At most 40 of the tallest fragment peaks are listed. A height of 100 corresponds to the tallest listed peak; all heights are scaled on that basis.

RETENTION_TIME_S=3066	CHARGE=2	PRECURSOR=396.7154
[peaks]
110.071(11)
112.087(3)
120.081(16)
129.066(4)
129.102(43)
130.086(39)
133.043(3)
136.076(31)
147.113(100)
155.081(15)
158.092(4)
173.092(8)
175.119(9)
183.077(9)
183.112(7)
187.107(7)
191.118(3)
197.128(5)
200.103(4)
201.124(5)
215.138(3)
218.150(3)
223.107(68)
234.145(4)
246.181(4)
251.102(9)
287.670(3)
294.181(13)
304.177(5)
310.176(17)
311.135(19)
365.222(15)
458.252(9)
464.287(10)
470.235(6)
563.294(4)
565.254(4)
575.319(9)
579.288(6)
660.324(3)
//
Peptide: EAQVAFK
Probability correct: 0.95
Theoretical neutral mass: 791.4178 Da
Precursor mass error: -1.9 ppm
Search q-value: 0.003
Taxon: Mus musculus
Neutral mass: 791.416 Da
Residues whose order the peaks leave open: E1-Q3
Explained peaks:
- 120.081: F immonium
- 129.102: y1-H2O
- 130.086: y1-NH3
- 147.113: y1
- 173.092: a2
- 183.077: b2-H2O
- 200.103: internal AQ
- 294.181: y2
- 311.135: b3-H2O
- 365.222: y3
- 464.287: y4
- 575.319: y5-NH3

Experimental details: The sample originates from Mus musculus. Proteolysis was carried out with trypsin. Mass spectrometer Orbitrap Exploris 480, fragmentation HCD.